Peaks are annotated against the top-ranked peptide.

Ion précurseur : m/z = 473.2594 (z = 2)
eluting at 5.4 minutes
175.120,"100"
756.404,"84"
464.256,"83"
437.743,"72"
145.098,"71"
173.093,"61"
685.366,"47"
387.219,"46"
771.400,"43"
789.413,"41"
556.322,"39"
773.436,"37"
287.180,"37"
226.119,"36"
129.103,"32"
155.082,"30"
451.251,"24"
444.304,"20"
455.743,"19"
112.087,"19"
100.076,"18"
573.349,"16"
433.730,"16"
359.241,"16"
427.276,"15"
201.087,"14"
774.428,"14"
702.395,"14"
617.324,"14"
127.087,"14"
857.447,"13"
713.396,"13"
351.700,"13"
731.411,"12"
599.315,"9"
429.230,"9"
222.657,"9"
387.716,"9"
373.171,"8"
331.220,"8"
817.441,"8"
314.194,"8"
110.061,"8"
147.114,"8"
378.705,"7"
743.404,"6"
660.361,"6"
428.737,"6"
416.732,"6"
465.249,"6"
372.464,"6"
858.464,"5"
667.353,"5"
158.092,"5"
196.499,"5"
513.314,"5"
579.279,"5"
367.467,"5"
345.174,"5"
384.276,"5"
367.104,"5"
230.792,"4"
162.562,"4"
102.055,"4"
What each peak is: immonium E = 102.055, immonium R-NH3 = 112.087, a2 = 145.098, b2-H2O = 155.082, y1-NH3 = 158.092, b2 = 173.093, y1 = 175.120, int(AE) = 201.087, b3-H2O = 226.119, y4++ = 287.180, y2-NH3 = 314.194, y2 = 331.220, y5++ = 351.700, b4 = 373.171, y6-NH3++ = 378.705, y6++ = 387.219, y3-NH3 = 427.276, y7-H2O++ = 428.737, y7-NH3++ = 429.230, y7++ = 437.743, y3 = 444.304, precursor-H2O++ = 464.256, y4-NH3 = 556.322, y4 = 573.349, y5-NH3 = 685.366, y5 = 702.395, a7 = 743.404, y6-NH3 = 756.404, b7 = 771.400, y6 = 773.436, y7-NH3 = 857.447
Putative IDs:
* ATAEEIRR: 0.99
Formula: C38H68N14O14
Calculated monoisotopic mass: 944.5039 Da
Matched intensity: 73%
Backbone bonds with an ion: 7 of 7
Neutral mass: 944.504 Da

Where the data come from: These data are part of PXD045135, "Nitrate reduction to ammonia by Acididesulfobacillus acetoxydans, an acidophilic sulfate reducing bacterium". Organism(s): Acididesulfobacillus acetoxydans. Experimental condition: strain: DSM 29876; material: cells; medium: anoxic basal medium with glycerol and yeast extract; time: mid-exponential phase; treatment: nitrate as electron acceptor (20 mM nitrate). Digested with trypsin. Run on Orbitrap Exploris 480, fragmented with HCD.